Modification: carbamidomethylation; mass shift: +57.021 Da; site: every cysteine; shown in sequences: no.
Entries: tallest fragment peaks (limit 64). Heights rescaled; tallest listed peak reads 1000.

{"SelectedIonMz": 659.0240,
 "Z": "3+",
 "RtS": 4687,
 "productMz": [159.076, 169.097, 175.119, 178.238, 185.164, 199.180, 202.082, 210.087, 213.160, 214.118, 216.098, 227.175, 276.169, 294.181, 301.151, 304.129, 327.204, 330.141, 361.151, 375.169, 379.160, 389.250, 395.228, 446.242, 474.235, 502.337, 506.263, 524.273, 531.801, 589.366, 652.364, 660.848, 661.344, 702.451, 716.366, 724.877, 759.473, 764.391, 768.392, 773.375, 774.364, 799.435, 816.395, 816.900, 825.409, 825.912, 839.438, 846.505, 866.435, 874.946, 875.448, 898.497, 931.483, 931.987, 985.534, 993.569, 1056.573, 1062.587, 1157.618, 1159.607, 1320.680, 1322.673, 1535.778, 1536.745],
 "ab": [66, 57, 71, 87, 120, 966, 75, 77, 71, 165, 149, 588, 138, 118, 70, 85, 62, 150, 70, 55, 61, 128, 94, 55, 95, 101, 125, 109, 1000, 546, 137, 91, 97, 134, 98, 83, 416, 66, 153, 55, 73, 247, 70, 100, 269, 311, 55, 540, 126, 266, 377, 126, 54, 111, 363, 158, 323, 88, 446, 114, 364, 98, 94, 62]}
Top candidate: ILVNSQYTASVFKETFK (confidence 0.99)
Modified residues: none; Elemental formula: C92H143N21O27; Calculated monoisotopic mass: 1974.0462 Da; Precursor error: +2.0 ppm; Matched intensity: 64%; Neutral mass: 1974.050 Da; Stretches of unproven order: F16-K17
Labelled peaks: 199.180 = a2+ | 227.175 = b2+ | 1157.618 = y10+ | 875.448 = y15++ 13C | 1320.680 = y11+ | 985.534 = y8+ | 1056.573 = y9+ | 825.912 = y14++ 13C | 825.409 = y14++ | 874.946 = y15++ | 799.435 = y6+ | 214.118 = internal-VN | 768.392 = y13++ | 330.141 = internal-NSQ | 216.098 = internal-SQ | 276.169 = y2-H2O+ | 652.364 = y5+ | 866.435 = y15-NH3++ | 898.497 = y7+ | 506.263 = y4-H2O+ | 185.164 = internal-LV-CO | 294.181 = y2+ | 1159.607 = b11-NH3+ | 931.987 = y16++ 13C | 524.273 = y4+ | 816.900 = y14-NH3++ | 716.366 = y12-NH3++ | 661.344 = y11++ 13C | 395.228 = y3+ | 1535.778 = y13+ | 660.848 = y11++ | 724.877 = y12++ | 202.082 = internal-NS | 213.160 = internal-LV | 301.151 = internal-VNS | 361.151 = internal-SQY-H2O | 159.076 = internal-AS | 327.204 = internal-LVN | 379.160 = internal-SQY | 931.483 = y16++

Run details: The sample material stems from Mus musculus. Conditions of this sample: strain: C57; material: sensorimotor cortex homogenate; treatment: alpha-synuclein preformed fibrils; time: 3 months post-injection; extract: phosphopeptide enrichment (PolyMAC). Proteins were digested with trypsin. Instrument = Orbitrap Fusion Lumos; fragmentation = HCD.